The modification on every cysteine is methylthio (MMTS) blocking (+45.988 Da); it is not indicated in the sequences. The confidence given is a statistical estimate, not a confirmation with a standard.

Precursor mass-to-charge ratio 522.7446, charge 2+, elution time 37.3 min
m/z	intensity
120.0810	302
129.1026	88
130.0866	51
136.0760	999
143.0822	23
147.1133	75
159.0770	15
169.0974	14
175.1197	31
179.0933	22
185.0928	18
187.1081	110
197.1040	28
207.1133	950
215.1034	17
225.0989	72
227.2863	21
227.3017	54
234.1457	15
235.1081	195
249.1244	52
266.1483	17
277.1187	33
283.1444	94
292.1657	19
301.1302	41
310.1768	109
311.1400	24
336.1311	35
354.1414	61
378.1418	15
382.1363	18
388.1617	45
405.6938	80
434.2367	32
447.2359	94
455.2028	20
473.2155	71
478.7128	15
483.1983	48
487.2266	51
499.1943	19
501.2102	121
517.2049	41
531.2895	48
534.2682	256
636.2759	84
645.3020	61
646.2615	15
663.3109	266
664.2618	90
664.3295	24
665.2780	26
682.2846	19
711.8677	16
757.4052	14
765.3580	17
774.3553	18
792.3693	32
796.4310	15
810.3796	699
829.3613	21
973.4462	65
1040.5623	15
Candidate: AYFESHYK, 99%
Modified residues: none | Calculated monoisotopic mass: 1043.4712 Da | Mass error: +3.3 ppm | Bond coverage: 7 of 7 | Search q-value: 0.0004
Marked peaks:
- 147.1133: y1+ +K
- 310.1768: y2+ +Y
- 447.2359: y3+ +H
- 534.2682: y4+ +S
- 663.3109: y5+ +E
- 810.3796: y6+ +F
- 405.6938: y6++
- 973.4462: y7+ +Y
- 487.2266: y7++
- 235.1081: b2+ +AY
- 129.1026: y1-H2O+
- 130.0866: y1-NH3+
- 292.1657: y2-H2O+
- 645.3020: y5-H2O+
- 792.3693: y6-H2O+
- 478.7128: y7-NH3++
- 207.1133: a2+
- 197.1040: internal-SH-CO
- 225.0989: internal-SH
- 249.1244: internal-FE-CO
- 277.1187: internal-FE
- 283.1444: internal-YF-CO
- 301.1302: internal-HY
- 311.1400: internal-YF
- 336.1311: internal-ESH-H2O
- 354.1414: internal-ESH
- 388.1617: internal-SHY
- 501.2102: internal-FESH
- 517.2049: internal-ESHY
- 120.0810: Imm-F
- 136.0760: Imm-Y

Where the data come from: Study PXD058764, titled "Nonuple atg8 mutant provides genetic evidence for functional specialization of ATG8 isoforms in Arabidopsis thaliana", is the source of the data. Origin (species): Arabidopsis thaliana. The sample: strain: Col-0; material: seedlings, 7-day-old; extract: streptavidin pull-down of biotinylated proteins, on-bead trypsin digest. Protein cleavage by trypsin. Instrument = Orbitrap Exploris 480; fragmentation = HCD.